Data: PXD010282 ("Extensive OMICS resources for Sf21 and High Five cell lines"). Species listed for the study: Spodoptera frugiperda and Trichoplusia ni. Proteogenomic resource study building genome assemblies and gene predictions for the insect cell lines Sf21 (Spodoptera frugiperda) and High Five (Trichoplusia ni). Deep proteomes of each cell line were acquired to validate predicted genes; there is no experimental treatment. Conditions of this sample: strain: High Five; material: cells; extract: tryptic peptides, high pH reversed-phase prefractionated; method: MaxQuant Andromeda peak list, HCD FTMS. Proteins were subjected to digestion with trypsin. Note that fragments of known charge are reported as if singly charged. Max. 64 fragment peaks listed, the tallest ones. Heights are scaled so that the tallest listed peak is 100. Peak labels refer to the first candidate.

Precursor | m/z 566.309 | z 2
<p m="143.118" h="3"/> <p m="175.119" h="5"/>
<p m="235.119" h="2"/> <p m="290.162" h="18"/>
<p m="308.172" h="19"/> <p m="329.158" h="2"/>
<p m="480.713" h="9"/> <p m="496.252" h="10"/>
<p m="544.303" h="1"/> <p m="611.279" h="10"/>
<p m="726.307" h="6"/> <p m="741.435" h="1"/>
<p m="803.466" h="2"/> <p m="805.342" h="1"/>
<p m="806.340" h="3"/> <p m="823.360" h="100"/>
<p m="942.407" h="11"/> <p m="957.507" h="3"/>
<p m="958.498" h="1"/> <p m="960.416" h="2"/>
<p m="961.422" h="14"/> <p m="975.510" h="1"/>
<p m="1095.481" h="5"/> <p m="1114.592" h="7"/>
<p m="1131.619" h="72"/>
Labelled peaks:
175.119 → y1+
329.158 → b3+
741.435 → b7+
803.466 → y7+
957.507 → b9+
958.498 → y9-NH3+
975.510 → y9+
1131.619 → p+
Putative peptide: RGDVITVTDR - 90%
Chemical formula: C46H82N16O17
Theoretical neutral mass: 1130.6044 Da
Intensity explained: 28%
Cleavages seen: 4 of 9
Measured neutral mass: 1130.603 Da